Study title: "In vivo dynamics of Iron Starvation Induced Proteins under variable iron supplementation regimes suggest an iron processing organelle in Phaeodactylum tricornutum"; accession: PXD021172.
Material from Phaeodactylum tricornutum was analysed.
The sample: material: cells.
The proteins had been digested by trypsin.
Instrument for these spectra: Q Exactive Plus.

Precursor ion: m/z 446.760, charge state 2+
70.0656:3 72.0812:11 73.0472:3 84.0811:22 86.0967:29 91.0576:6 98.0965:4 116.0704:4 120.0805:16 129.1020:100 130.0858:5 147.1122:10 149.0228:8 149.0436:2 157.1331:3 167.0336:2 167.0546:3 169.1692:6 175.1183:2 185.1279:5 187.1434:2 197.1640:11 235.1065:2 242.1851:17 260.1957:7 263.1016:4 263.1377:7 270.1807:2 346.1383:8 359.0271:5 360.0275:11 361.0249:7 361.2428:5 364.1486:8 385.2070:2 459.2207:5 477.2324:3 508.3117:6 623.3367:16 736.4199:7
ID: [+57.0215]-VIDFTIK (90%)
Modifications: carbamidomethylation on the N-terminus
Chemical formula: C42H69N9O12
Calculated mass: 891.5066 Da
Explained intensity: 74%
Cleavages seen: 6 of 6
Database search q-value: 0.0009
Organism: Phaeodactylum tricornutum
Residues whose order the peaks leave open: none
Interpreted peaks: y1 (147.1122), y2 (260.1957), y3 (361.2428), y4 (508.3117), y5 (623.3367), y6 (736.4199), b2 (270.1807), b3 (385.2070), y1-NH3 (130.0858), a1 (129.1020), a2 (242.1851), internal-DF-CO (235.1065), internal-DF (263.1016), internal-DFT-H2O (346.1383), internal-DFT (364.1486), internal-IDFT (477.2324), imm. V (72.0812), imm. K-NH3 (84.0811), imm. L/I (86.0967), imm. F (120.0805)